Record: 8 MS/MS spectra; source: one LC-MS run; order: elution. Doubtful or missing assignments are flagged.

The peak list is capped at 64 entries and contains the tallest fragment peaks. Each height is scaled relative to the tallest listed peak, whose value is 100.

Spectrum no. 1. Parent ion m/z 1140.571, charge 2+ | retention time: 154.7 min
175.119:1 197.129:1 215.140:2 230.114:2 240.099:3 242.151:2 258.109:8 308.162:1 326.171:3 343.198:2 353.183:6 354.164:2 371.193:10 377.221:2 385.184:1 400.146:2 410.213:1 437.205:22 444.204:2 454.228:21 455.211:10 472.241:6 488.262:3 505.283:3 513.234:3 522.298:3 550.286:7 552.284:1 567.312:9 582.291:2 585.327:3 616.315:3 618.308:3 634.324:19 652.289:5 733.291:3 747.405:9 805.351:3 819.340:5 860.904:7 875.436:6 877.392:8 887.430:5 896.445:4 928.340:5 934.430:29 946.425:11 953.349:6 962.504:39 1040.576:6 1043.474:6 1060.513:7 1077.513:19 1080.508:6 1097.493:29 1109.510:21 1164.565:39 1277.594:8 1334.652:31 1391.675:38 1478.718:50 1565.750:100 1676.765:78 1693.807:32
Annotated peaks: [(197.129, "IT-H2O internal"), (215.140, "IT internal"), (230.114, "a2"), (240.099, "b2-H2O"), (242.151, "IQ internal"), (258.109, "b2"), (343.198, "a3"), (353.183, "b3-H2O"), (354.164, "b3-NH3"), (371.193, "b3"), (377.221, "y3"), (454.228, "b4-H2O"), (455.211, "b4-NH3"), (472.241, "b4"), (488.262, "y4-NH3"), (505.283, "y4"), (567.312, "b5-H2O"), (585.327, "b5"), (616.315, "y5-H2O"), (634.324, "y5"), (747.405, "y6"), (887.430, "b8"), (962.504, "y8"), (1060.513, "y9-NH3"), (1077.513, "y9"), (1164.565, "y10"), (1334.652, "y12"), (1391.675, "y13"), (1478.718, "y14"), (1565.750, "y15"), (1676.765, "y16-NH3"), (1693.807, "y16")]
Sequence: QEITIQSSGGLSDSQIEQMVK with an M+2 precursor (99%)

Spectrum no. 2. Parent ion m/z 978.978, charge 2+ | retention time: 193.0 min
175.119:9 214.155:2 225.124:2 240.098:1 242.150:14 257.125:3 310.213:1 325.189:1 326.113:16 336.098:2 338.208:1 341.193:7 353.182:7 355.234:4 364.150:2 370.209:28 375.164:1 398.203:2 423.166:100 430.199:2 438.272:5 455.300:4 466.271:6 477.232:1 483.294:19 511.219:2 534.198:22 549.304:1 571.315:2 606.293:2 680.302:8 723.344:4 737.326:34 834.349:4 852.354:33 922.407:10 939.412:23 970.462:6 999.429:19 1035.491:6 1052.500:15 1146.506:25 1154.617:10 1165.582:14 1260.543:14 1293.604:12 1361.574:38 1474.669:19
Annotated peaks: [(175.119, "y1"), (214.155, "a2"), (225.124, "b2-NH3"), (242.150, "b2"), (257.125, "QQ internal"), (326.113, "y2"), (353.182, "b3-NH3"), (355.234, "QLI internal"), (364.150, "TDF internal"), (370.209, "b3"), (423.166, "y3"), (455.300, "a4"), (466.271, "b4-NH3"), (477.232, "ITDF internal"), (483.294, "b4"), (511.219, "TDFF internal"), (534.198, "y4-H2O"), (680.302, "y5"), (737.326, "y6"), (834.349, "y7-NH3"), (970.462, "parent-NH3(2+)"), (1260.543, "y10"), (1361.574, "y11"), (1474.669, "y12")]
Sequence: IQQLITDFFNGKEPC[Trioxidation]R (90%)

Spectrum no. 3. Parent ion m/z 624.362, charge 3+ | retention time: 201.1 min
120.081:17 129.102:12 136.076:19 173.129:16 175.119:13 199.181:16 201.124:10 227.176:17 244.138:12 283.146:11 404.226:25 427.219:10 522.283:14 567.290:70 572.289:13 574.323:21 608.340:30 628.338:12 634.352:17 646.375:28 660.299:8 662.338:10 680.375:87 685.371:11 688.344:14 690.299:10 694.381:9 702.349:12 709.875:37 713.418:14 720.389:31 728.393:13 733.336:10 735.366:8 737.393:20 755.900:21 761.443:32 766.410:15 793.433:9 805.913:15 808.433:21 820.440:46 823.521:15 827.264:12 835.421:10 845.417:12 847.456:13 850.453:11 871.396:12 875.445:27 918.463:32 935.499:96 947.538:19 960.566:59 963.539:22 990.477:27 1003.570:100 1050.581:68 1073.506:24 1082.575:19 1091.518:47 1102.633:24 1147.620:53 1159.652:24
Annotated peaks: [(175.119, "y1"), (199.181, "a2"), (227.176, "b2"), (709.875, "y13(2+)"), (761.443, "y6"), (766.410, "y14(2+)"), (1003.570, "y8"), (1102.633, "y9"), (1159.652, "y10")]
Sequence: LLLIGDSGVGK[Carbamidomethyl]SC[Carbamidomethyl]LLLR (75%)

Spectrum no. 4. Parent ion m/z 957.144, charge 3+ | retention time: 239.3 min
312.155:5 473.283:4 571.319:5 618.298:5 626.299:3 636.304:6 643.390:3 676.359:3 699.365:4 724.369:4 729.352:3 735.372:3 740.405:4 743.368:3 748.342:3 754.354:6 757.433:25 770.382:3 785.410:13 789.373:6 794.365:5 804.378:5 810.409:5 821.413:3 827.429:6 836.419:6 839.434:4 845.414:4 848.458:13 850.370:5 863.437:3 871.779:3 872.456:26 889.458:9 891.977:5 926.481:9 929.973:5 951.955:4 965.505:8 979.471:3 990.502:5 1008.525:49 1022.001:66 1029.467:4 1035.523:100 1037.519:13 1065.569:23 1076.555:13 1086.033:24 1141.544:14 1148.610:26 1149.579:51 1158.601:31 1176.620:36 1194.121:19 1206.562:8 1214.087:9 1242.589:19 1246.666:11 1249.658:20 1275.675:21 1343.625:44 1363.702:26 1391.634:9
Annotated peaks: no ion series assigned
Sequence: unknown

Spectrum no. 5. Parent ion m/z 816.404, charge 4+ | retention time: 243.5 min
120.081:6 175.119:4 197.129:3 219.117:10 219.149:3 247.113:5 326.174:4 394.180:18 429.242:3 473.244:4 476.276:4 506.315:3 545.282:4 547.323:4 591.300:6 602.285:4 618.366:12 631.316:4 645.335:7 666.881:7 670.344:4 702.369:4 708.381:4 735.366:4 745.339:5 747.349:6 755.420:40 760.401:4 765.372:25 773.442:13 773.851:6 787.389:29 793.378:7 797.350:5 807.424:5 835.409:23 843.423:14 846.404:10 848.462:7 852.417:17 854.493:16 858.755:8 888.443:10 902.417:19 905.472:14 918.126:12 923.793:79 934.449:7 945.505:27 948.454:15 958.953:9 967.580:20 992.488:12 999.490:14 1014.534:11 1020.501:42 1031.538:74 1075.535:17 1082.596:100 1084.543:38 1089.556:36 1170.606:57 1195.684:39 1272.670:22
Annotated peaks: [(120.081, "Imm-F"), (175.119, "y1"), (197.129, "VP internal"), (219.117, "a2"), (247.113, "b2"), (326.174, "PVE internal"), (394.180, "b3"), (473.244, "PVEF internal"), (476.276, "y4"), (547.323, "y5"), (602.285, "PVEFE internal"), (618.366, "y6"), (666.881, "y12(2+)"), (755.420, "y7"), (854.493, "y8"), (905.472, "y16(2+)"), (923.793, "y24(3+)"), (967.580, "y9"), (1020.501, "y18(2+)"), (1075.535, "y19-H2O(2+)"), (1082.596, "y10"), (1084.543, "y19(2+)"), (1195.684, "y11")]
Sequence: M[Oxidation]VFVPVEFEKDDDTNFHIDLVHAASTLR with an M+1 precursor (99%)

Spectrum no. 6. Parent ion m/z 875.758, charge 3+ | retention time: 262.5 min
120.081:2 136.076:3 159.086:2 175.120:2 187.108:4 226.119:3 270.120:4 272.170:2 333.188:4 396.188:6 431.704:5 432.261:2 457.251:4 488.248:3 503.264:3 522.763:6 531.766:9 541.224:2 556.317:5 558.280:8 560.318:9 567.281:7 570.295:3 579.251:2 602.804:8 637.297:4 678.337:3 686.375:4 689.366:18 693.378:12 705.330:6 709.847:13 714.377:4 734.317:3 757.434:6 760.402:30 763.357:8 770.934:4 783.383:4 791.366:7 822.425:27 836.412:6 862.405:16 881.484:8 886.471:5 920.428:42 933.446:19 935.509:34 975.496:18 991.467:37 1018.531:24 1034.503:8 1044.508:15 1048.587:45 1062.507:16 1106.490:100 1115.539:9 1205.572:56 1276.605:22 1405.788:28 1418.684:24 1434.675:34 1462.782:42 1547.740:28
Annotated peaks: [(175.120, "y1"), (187.108, "a2"), (226.119, "PGA internal"), (333.188, "y3"), (432.261, "y4"), (541.224, "PGAAED internal"), (560.318, "y5"), (689.366, "y6"), (709.847, "b15(2+)"), (760.402, "y7"), (920.428, "y8"), (991.467, "y9"), (1106.490, "y10"), (1205.572, "y11"), (1276.605, "b13"), (1418.684, "b15"), (1434.675, "y14"), (1547.740, "y15")]
Sequence: DVPGAAEDLHALSAAVDAC[Carbamidomethyl]AEQVASR with an M+2 precursor (99%)

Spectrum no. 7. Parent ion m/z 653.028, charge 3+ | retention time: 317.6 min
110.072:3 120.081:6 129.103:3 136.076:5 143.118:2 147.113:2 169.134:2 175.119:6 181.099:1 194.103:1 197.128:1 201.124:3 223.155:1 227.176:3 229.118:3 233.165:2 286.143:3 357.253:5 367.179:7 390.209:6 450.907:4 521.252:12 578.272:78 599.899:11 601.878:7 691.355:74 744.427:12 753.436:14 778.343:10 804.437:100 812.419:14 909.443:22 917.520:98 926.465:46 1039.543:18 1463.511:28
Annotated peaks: [(175.119, "y1"), (201.124, "a2"), (227.176, "IL internal"), (229.118, "b2"), (286.143, "b3"), (390.209, "y3"), (521.252, "y4"), (578.272, "y5"), (691.355, "y6"), (804.437, "y7"), (812.419, "b8"), (909.443, "b9-NH3"), (917.520, "y8"), (926.465, "b9"), (1039.543, "b10")]
Sequence: IDGVEALNNILLIGMTNR with an M+1 precursor (99%)

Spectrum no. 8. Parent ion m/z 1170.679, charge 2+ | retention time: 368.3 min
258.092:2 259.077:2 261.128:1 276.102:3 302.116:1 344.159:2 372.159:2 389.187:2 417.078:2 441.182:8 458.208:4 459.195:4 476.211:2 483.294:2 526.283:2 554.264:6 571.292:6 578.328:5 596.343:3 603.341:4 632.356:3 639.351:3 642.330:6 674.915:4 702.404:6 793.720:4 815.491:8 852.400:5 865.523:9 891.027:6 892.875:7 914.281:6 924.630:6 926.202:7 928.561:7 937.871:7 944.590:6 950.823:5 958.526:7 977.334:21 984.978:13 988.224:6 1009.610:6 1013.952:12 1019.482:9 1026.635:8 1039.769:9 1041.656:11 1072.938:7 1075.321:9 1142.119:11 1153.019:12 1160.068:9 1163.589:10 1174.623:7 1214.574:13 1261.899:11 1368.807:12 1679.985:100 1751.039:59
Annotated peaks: [(258.092, "b2-H2O"), (259.077, "b2-NH3"), (261.128, "M[Oxidation]L internal"), (276.102, "b2"), (372.159, "b3-NH3"), (389.187, "b3"), (458.208, "b4-H2O"), (459.195, "b4-NH3"), (476.211, "b4"), (483.294, "QQLL internal"), (571.292, "b5-H2O"), (596.343, "b6-CH4SO"), (603.341, "y5"), (639.351, "PTLAQQ internal"), (642.330, "b6-H2O"), (702.404, "y6"), (815.491, "y7"), (928.561, "y8"), (1041.656, "y9"), (1368.807, "y12"), (1679.985, "y15"), (1751.039, "y16")]
Sequence: QM[Oxidation]LSIAPTLAQQLLLVDEVLK with an M+1 precursor (99%)

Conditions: Species in the dataset: Homo sapiens and Toxoplasma gondii RH. Enzyme used for proteolysis: trypsin. The mass spectrometer was Q Exactive HF.